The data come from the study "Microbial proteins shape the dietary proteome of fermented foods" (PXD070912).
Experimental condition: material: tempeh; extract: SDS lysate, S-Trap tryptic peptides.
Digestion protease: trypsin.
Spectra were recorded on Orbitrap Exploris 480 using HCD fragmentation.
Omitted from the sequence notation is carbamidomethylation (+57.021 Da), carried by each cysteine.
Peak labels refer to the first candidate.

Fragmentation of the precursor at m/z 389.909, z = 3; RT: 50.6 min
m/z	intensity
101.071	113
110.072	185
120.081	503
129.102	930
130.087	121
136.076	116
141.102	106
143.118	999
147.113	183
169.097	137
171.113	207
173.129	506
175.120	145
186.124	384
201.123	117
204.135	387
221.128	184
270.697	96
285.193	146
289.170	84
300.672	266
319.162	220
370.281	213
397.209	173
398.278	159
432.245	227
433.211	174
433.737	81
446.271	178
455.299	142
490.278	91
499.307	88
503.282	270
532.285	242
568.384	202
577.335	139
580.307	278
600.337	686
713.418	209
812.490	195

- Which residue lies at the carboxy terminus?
  Lysine, written K.

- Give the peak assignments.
  y1+ +K (147.113), y2+ +G (204.135), y3+ +N[+0.9840] (319.162), y4+ +L (432.245), y5+ +A (503.282), y6+ +P (600.337), y6++ (300.672), y7+ +L (713.418), y8+ +V (812.490), y10++ +GK (499.307), b2+ +AV (171.113), b5+ +GKV (455.299), b6+ +L (568.384), y1-H2O+ (129.102), y1-NH3+ (130.087), y2-H2O+ (186.124), a2+ (143.118), int PA-CO (141.102), int PA (169.097), int VGK (285.193), int PALN[+0.9840] (397.209), int GKVL (398.278)

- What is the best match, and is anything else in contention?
  AVGKVLPALN[+0.9840]GK (0.99)

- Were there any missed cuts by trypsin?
  Yes, 1: after K4.